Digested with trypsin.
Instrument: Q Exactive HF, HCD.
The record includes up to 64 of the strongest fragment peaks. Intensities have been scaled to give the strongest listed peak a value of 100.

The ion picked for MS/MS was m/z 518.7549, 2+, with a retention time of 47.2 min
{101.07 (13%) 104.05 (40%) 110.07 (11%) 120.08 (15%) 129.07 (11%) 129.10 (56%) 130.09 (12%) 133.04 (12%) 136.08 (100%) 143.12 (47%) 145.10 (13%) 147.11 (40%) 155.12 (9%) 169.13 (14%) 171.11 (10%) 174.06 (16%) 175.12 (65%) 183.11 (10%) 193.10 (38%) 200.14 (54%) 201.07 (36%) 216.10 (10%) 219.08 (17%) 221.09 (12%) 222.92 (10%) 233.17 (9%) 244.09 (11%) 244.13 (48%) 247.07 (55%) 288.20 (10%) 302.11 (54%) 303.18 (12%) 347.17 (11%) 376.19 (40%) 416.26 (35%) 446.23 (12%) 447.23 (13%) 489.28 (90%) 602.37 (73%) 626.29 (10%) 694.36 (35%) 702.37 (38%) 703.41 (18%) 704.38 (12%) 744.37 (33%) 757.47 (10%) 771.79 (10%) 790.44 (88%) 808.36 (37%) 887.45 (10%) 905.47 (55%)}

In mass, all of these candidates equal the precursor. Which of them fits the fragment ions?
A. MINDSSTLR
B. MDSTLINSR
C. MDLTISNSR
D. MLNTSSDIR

Which one? B, MDSTLINSR. The b and y ions that match come to 3 for A, 8 for B, 5 for C and 3 for D.

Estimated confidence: good
Marked peaks:
immonium M: 104.05
y1: 175.12
a2: 219.08
b2: 247.07
y3: 376.19
y4: 489.28
y5: 602.37
y6: 703.41
y7: 790.44
y8-H2O: 887.45
y8: 905.47